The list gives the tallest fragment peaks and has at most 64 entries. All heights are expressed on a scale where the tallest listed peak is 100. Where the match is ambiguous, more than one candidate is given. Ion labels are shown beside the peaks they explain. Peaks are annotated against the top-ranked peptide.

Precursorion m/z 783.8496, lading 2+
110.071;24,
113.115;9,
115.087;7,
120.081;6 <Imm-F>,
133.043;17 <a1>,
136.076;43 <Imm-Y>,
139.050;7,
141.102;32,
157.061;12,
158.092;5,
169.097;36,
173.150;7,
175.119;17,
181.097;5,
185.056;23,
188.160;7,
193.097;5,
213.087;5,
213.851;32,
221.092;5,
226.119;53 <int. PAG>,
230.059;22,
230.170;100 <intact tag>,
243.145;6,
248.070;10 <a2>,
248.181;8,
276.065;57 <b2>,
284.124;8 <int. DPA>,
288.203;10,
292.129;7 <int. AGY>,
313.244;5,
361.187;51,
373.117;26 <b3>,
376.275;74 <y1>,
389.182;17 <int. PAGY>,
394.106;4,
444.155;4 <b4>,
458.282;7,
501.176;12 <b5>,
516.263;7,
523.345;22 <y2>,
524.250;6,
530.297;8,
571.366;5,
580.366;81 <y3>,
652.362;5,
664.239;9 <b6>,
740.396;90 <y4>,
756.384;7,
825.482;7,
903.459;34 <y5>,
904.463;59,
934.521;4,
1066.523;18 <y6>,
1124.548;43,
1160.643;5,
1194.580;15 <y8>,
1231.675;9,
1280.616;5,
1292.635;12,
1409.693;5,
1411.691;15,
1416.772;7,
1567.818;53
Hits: {"C(cam)DPAGYYC(cam)GFK(tmt)": 0.99}
PTMs: carbamidomethylation on C1, carbamidomethylation on C8 and a TMT 6/10/11-plex tag on K11; Monoisotopic mass: 1565.6846 Da; Bonds covered: 9 of 10; Protein: Proteasome subunit alpha type-6 (PSMA6, P60900); Position in protein: 154-164; Precursor neutral mass: 1565.685 Da; Stretches of unproven order: C1-D2

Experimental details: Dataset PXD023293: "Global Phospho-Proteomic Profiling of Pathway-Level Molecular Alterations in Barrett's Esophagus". Source species: Homo sapiens. Recorded for this sample: material: esophageal biopsy; multiplexed: Barrett's esophagus, paired adjacent normal and non-Barrett's control biopsies. Peptides were generated by digestion with trypsin. Mass spectrometer used: Q Exactive HF-X. These are deconvoluted peaks, so an ion of higher charge, the precursor included, can appear at its 1+ m/z.